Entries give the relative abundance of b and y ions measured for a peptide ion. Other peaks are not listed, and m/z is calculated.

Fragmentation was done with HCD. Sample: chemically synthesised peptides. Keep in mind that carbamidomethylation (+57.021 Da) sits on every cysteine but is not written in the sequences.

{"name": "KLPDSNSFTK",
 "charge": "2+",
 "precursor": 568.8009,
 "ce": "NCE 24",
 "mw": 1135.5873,
 "data": [[147.113,2,"y1"],[242.186,24,"b2"],[248.160,2,"y2"],[395.229,1,"y3"],[448.211,23,"y8++"],[454.266,3,"b4"],[482.261,1,"y4"],[495.748,1,"b9++"],[504.753,10,"y9++"],[683.336,5,"y6"],[742.373,1,"b7"],[798.363,2,"y7"],[889.441,1,"b8"],[895.416,100,"y8"],[990.489,2,"b9"],[1008.500,11,"y9"]]}

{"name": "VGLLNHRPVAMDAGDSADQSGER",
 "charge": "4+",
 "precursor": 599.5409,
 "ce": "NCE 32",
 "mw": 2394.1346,
 "data": [[157.097,3,"b2"],[175.119,21,"y1"],[181.095,1,"y3++"],[224.611,2,"y4++"],[270.181,12,"b3"],[288.640,5,"y5++"],[304.162,5,"y2"],[346.154,5,"y6++"],[361.183,46,"y3"],[381.672,2,"y7++"],[383.265,2,"b4"],[395.738,2,"b7++"],[425.188,2,"y8++"],[435.236,6,"b12+++"],[448.215,95,"y4"],[458.915,2,"b13+++"],[477.922,2,"b14+++"],[493.798,4,"b9++"],[497.308,1,"b5"],[516.265,2,"b15+++"],[529.317,10,"b10++"],[545.275,4,"b16+++"],[576.274,64,"y5"],[594.837,14,"b11++"],[607.297,1,"b18+++"],[634.367,5,"b6"],[652.351,85,"b12++"],[678.994,1,"b20+++"],[687.869,47,"b13++"],[691.301,94,"y6"],[716.380,54,"b14++"],[762.338,21,"y7"],[773.893,100,"b15++"],[790.468,11,"b7"],[817.409,41,"b16++"],[849.370,9,"y8"],[852.928,9,"b17++"],[910.441,12,"b18++"],[964.397,1,"y9"],[974.471,1,"b19++"],[986.589,3,"b9"],[1021.418,1,"y10"],[1057.626,2,"b10"],[1188.667,1,"b11"],[1303.694,2,"b12"]]}

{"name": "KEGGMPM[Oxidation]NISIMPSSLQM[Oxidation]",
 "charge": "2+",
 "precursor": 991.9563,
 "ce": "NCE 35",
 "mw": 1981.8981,
 "data": [[166.053,89,"y1"],[258.145,7,"b2"],[294.112,87,"y2"],[315.166,6,"b3"],[407.196,12,"y3"],[494.228,14,"y4"],[531.241,7,"b10++"],[581.260,11,"y5"],[653.304,9,"b12++"],[678.313,100,"y6"],[745.346,9,"b14++"],[747.316,10,"b7"],[809.353,20,"y7"],[861.359,17,"b8"],[974.443,29,"b9"],[1061.475,14,"b10"],[1174.559,21,"b11"],[1305.600,22,"b12"]]}

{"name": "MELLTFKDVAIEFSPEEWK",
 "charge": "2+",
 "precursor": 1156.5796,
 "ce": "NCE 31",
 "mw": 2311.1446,
 "data": [[147.113,24,"y1"],[261.090,74,"b2"],[333.192,59,"y2"],[374.174,76,"b3"],[462.235,22,"y3"],[588.306,17,"b5"],[688.330,100,"y5"],[735.375,13,"b6"],[775.362,43,"y6"],[789.396,13,"y13++"],[913.454,21,"y15++"],[922.430,41,"y7"],[969.996,14,"y16++"],[978.496,40,"b8"],[1026.538,20,"y17++"],[1051.473,62,"y8"],[1077.565,27,"b9"],[1148.602,26,"b10"],[1164.557,42,"y9"],[1235.594,60,"y10"],[1261.686,15,"b11"],[1334.663,30,"y11"],[1390.729,13,"b12"],[1449.690,60,"y12"],[1577.785,51,"y13"],[1624.829,16,"b14"],[1724.853,39,"y14"],[1825.901,33,"y15"]]}

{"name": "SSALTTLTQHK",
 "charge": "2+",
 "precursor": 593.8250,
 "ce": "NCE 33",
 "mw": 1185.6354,
 "data": [[147.113,18,"y1"],[175.071,15,"b2"],[246.108,51,"b3"],[284.172,33,"y2"],[359.193,10,"b4"],[364.208,3,"y6++"],[412.230,9,"y3"],[414.732,11,"y7++"],[460.240,9,"b5"],[471.274,9,"y8++"],[506.793,10,"y9++"],[513.278,32,"y4"],[561.288,5,"b6"],[626.362,22,"y5"],[727.410,55,"y6"],[828.457,100,"y7"],[941.541,23,"y8"],[1012.579,10,"y9"]]}

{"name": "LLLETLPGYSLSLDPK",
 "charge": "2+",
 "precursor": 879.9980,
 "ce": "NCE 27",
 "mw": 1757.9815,
 "data": [[147.113,1,"y1"],[227.175,17,"b2"],[244.166,9,"y2"],[340.259,8,"b3"],[359.193,1,"y3"],[469.302,5,"b4"],[472.277,1,"y4"],[538.785,3,"y10++"],[559.309,2,"y5"],[570.350,17,"b5"],[595.327,1,"y11++"],[672.393,1,"y6"],[683.434,8,"b6"],[759.425,3,"y7"],[766.914,1,"y14++"],[780.487,1,"b7"],[922.488,1,"y8"],[979.509,4,"y9"],[1000.571,1,"b9"],[1076.562,100,"y10"],[1189.646,9,"y11"],[1290.694,11,"y12"],[1419.737,7,"y13"],[1515.830,1,"b14"],[1532.821,3,"y14"]]}

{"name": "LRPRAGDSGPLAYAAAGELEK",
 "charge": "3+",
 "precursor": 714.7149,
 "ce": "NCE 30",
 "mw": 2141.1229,
 "data": [[147.113,34,"y1"],[276.155,14,"y2"],[383.720,54,"b7++"],[389.239,9,"y3"],[560.815,7,"b11++"],[575.304,9,"y5"],[596.333,20,"b12++"],[646.341,10,"y6"],[677.865,20,"b13++"],[713.383,31,"b14++"],[717.378,10,"y7"],[748.902,24,"b15++"],[784.421,17,"b16++"],[788.415,17,"y8"],[812.931,21,"b17++"],[877.453,100,"b18++"],[933.995,33,"b19++"],[936.976,10,"y19++"],[998.516,52,"b20++"],[1007.538,9,"b10"],[1022.515,9,"y10"],[1376.706,12,"y14"]]}

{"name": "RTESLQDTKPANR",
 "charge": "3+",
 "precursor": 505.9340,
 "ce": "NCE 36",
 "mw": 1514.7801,
 "data": [[175.119,7,"y1"],[229.130,8,"y4++"],[289.162,2,"y2"],[343.701,2,"y6++"],[360.199,7,"y3"],[387.199,5,"b3"],[457.252,100,"y4"],[474.231,16,"b4"],[585.347,9,"y5"],[587.315,19,"b5"],[671.341,2,"b12++"],[686.394,8,"y6"],[715.373,10,"b6"],[801.421,10,"y7"],[830.400,38,"b7"],[929.480,3,"y8"],[931.448,8,"b8"],[1059.543,2,"b9"]]}

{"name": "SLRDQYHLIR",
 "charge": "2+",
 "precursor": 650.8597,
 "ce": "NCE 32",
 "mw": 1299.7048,
 "data": [[175.119,100,"y1"],[201.123,9,"b2"],[288.203,10,"y2"],[357.224,9,"b3"],[401.287,12,"y3"],[450.720,49,"b7++"],[472.251,32,"b4"],[507.262,36,"b8++"],[538.346,10,"y4"],[550.802,7,"y8++"],[563.804,11,"b9++"],[701.409,9,"y5"],[763.373,16,"b6"],[829.468,26,"y6"],[900.432,13,"b7"],[944.495,22,"y7"],[1013.516,16,"b8"],[1126.600,22,"b9"]]}